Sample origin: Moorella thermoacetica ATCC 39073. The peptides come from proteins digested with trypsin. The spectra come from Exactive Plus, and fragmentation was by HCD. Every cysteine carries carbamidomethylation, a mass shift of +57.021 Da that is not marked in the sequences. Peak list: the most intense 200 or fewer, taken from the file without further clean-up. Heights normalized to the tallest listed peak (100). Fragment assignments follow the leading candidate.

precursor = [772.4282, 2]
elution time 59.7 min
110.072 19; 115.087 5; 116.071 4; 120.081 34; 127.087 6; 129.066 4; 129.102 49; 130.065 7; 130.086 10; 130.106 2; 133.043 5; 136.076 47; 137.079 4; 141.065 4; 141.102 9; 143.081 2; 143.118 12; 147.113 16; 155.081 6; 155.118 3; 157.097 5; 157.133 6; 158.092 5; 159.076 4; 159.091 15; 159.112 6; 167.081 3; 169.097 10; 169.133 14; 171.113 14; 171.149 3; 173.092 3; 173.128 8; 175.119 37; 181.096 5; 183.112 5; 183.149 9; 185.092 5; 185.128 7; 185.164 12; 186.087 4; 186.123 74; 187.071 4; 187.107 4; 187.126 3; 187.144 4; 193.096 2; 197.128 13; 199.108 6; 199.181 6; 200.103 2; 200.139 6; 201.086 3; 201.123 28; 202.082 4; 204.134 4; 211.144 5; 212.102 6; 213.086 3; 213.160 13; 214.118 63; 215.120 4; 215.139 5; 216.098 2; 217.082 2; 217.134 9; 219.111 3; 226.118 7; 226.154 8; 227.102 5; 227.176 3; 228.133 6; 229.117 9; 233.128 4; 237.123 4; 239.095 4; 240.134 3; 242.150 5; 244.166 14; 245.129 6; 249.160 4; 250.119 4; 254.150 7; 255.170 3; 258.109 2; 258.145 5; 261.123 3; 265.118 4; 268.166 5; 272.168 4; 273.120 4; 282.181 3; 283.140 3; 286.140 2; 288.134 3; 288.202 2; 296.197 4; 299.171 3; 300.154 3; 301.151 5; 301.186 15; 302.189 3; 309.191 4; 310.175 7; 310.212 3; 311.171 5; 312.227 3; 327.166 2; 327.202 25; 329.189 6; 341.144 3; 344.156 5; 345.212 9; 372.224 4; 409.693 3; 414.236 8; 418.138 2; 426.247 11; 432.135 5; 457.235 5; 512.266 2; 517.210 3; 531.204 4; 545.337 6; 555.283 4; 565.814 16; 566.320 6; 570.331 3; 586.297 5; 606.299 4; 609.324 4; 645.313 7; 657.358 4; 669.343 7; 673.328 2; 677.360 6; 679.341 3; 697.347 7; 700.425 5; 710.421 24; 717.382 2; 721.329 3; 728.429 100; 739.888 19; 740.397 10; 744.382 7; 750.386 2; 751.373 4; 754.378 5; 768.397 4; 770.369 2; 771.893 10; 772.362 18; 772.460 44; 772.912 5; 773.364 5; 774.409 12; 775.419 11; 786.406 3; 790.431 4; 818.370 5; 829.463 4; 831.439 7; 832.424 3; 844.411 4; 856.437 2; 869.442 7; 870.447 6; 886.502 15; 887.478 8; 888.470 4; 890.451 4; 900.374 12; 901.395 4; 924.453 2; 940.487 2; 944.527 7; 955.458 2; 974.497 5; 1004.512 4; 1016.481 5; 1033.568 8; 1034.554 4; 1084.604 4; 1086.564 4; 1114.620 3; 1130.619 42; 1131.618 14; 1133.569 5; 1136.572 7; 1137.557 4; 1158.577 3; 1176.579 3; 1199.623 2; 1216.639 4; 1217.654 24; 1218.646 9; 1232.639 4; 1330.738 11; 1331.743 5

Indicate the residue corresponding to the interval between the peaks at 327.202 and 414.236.
A difference of 87.034 is observed; it matches serine (S), residue mass 87.032.

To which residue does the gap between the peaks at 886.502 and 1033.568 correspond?
For a gap of 147.066, the match is phenylalanine (F), with residue mass 147.068.

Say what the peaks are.
mz,ion
120.081,Imm-F
129.102,y1-H2O
130.086,y1-NH3
130.106,y1-H2O M+1
147.113,y1
186.123,a2
187.126,a2 M+1
214.118,b2
215.120,b2 M+1
226.154,y2-H2O
244.166,y2
309.191,b3-H2O
310.175,b3-NH3
327.202,b3
345.212,y3
414.236,b4
565.814,y11++
566.320,y11++ M+1
586.297,int. PFGGNL
609.324,y12++
657.358,y13-NH3++
754.378,b8-H2O
886.502,y9
1033.568,y10
1130.619,y11
1131.618,y11 M+1
1217.654,y12
1330.738,y13
1331.743,y13 M+1

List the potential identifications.
NVLSPFGGNLTVTPK, probability 0.99

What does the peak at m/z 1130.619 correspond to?
m/z 1130.619: y11, the last 11 residues (PFGGNLTVTPK), charge 1+.

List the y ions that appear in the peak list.
y1, y2, y3, y9, y10, y11, y12 and y13.

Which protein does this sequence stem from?
Germination protease (gpr, Q2RJZ6), residues 276 to 290; the same sequence is also encoded elsewhere (other genes: 1).

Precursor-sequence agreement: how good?
The theoretical value, m/z 772.4276, yields a relative error of +0.8 ppm.